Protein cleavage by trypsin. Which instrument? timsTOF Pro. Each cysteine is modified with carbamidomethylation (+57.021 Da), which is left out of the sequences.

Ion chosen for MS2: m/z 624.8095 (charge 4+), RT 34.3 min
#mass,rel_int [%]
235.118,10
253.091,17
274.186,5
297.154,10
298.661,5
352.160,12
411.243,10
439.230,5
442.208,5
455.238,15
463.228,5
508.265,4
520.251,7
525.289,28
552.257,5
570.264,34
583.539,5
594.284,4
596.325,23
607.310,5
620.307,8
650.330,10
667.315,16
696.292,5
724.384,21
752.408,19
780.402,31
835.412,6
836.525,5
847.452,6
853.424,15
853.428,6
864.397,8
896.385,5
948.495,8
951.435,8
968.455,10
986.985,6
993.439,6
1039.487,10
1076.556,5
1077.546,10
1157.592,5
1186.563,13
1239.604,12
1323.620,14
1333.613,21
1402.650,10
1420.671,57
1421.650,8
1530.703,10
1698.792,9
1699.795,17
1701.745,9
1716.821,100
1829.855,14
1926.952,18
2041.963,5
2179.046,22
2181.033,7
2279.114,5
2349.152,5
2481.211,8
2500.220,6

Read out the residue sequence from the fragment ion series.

The 4+ precursor ion, m/z 624.8095, has neutral mass 2495.209 Da.

For the y series, read from the C-terminus and start from water plus a proton (19.018):
y2 274.186: +255.168 = maybe R + V; order not shown
y3 411.243: +137.057 = H
y4 525.289: +114.046 = N
y5 596.325: +71.036 = A
y? 724.384: +128.059 = maybe Q, or A + G; order not shown
y? 853.428: +129.044 = E
y? 968.455: +115.027 = D
y? 1039.487: +71.032 = A
y? 1186.563: +147.076 = F
y? 1323.620: +137.057 = H
y? 1420.671: +97.051 = P
y? 1716.821: +296.150 = an unread stretch
y? 1926.952: +210.131 = maybe L/I + P; order not shown
y? 2041.963: +115.011 = D
From the end of the y ladder to the whole peptide (MH+): 454.25 = an unread stretch

b series, N-terminal end first, starting from the mass of a proton (1.007):
b? 455.238: +454.231 = an unread stretch
b? 570.264: +115.026 = D
b? 667.315: +97.051 = P
b? 780.402: +113.087 = L/I
b? 948.495: +168.093 = maybe A + P; order not shown
b? 1076.556: +128.061 = Q
b? 1829.855: +753.299 = an unread stretch

b 1829.855 plus y 724.384 differs from the neutral mass plus two protons by 57.02 = G
b 1829.855 plus y 596.325 differs from the neutral mass plus two protons by 71.04 = A

The steps fix [454.231 Da]DPL[168.093 Da]QPHFADEGAANH[255.168 Da], where a mass stands for residues that they leave open. L stands for leucine or isoleucine, which have the same mass.

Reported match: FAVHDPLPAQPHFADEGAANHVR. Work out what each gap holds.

Gap 454.231 -> FAVH (454.233)
Gap 168.093 -> PA (168.090)
Gap 255.168 -> VR (255.170)
Peptide mass: 2495.209 Da (calculated).

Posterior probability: 99%
Peak identities: 274.186 is y2+, 411.243 is y3+, 525.289 is y4+, 596.325 is y5+, 298.661 is y5++, 724.384 is y7+, 853.428 is y8+, 968.455 is y9+, 1039.487 is y10+, 520.251 is y10++, 1186.563 is y11+, 1323.620 is y12+, 1420.671 is y13+, 1716.821 is y16+, 1926.952 is y18+, 2041.963 is y19+, 2179.046 is y20+, 2349.152 is y22+, 455.238 is b4+, 570.264 is b5+, 667.315 is b6+, 780.402 is b7+, 439.230 is b8++, 948.495 is b9+, 1076.556 is b10+, 1829.855 is b17+, 508.265 is y4-NH3+, 650.330 is y6-NH3+, 835.412 is y8-H2O+, 951.435 is y9-NH3+, 1402.650 is y13-H2O+, 1530.703 is y14-H2O+, 1698.792 is y16-H2O+, 1699.795 is y16-NH3+, 552.257 is b5-H2O+, 752.408 is a7+, 620.307 is precursor-H2O++++, 235.118 is PH internal, 253.091 is HD internal, 297.154 is PAQ internal, 352.160 is VHD internal, 463.228 is HDPL internal